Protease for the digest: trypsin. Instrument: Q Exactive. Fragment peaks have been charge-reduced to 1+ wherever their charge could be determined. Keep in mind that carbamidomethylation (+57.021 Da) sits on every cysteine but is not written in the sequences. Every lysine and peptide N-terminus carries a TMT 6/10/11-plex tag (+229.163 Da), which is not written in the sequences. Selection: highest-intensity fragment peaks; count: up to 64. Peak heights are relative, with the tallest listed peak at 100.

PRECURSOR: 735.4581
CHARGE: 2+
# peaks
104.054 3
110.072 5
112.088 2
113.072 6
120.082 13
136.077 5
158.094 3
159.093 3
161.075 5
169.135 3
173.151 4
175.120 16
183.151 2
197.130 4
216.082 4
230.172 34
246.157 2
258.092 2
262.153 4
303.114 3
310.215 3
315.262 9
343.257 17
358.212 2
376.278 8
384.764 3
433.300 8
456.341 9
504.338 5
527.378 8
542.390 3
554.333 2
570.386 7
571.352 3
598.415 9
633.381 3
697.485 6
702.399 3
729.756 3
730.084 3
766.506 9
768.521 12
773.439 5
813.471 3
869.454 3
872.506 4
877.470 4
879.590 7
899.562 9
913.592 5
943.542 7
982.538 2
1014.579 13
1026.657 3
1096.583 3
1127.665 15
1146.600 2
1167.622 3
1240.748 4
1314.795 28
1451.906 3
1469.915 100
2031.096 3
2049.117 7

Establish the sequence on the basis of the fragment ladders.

The precursor sits at m/z 735.4581 with charge 2+, so the neutral mass is 1468.902 Da.

y ladder (C-terminus first), start = water + proton (19.018):
y1 175.120: +156.102 = R
y2 262.153: +87.033 = S
y(n) 571.352: +309.199 = a stretch of undetermined residues
y(n) 702.399: +131.047 = M
y(n) 773.439: +71.040 = A
y(n) 872.506: +99.067 = V
y(n) 943.542: +71.036 = A
y(n) 1014.579: +71.037 = A
y(n) 1127.665: +113.086 = L/I
Interval from the last y ion to the full peptide (MH+): 342.24 = L/I with the terminal +229.16

The b series is read from the N-terminus and starts from a proton (1.007):
b1 343.257: +342.250 = L/I with the terminal +229.16
b2 456.341: +113.084 = L/I
b3 527.378: +71.037 = A
b4 598.415: +71.037 = A
b5 697.485: +99.070 = V
b6 768.521: +71.036 = A
b7 899.562: +131.041 = M

Sequence with mass gaps: LLAAVAM(309.199 Da)SR. Any L could be I.

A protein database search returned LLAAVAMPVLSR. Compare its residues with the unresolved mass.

- PVL: calculated 309.205, observed 309.199
Its calculated mass is 1468.900 Da, and the precursor gives 1468.902.

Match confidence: firm
Peak labels:
mz,ion
175.120,y1
262.153,y2
571.352,y5
702.399,y6
773.439,y7
872.506,y8
943.542,y9
1014.579,y10
1127.665,y11
343.257,b1
456.341,b2
527.378,b3
598.415,b4
697.485,b5
768.521,b6
899.562,b7
158.094,y1-NH3
358.212,y3-NH3
554.333,y5-NH3
315.262,a1
1469.915,p
310.215,internal PVL
104.054,imm M
112.088,imm R-NH3
230.172,whole tag